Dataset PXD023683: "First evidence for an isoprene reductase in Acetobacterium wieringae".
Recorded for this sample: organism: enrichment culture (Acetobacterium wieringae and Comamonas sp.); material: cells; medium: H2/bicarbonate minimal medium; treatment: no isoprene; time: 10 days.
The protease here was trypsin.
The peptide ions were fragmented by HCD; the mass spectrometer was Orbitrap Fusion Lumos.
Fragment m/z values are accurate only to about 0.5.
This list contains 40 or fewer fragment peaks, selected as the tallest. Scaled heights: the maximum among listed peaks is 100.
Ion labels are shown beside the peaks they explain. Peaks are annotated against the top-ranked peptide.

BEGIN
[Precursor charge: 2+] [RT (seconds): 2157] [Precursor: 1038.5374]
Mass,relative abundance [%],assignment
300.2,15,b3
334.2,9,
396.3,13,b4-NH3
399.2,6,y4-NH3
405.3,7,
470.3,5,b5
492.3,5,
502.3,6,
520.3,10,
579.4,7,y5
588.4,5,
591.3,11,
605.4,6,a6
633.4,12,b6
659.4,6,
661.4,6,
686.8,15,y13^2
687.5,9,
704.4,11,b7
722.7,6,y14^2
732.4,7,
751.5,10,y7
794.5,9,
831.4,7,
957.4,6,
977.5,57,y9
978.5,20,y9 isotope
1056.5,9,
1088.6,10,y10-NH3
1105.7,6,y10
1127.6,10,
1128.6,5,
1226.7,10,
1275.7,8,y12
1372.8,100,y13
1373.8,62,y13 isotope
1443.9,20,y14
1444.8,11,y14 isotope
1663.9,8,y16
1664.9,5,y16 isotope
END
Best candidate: LADLGYAPGLQPEGDYVAVK (confidence 0.99)
Theoretical neutral mass: 2075.0575 Da; Explained intensity: 75%; Bonds covered: 10 of 19; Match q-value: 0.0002; Stretches of unproven order: L1-D3, G9-L10, P12-E13, G14-D15, Y16-K20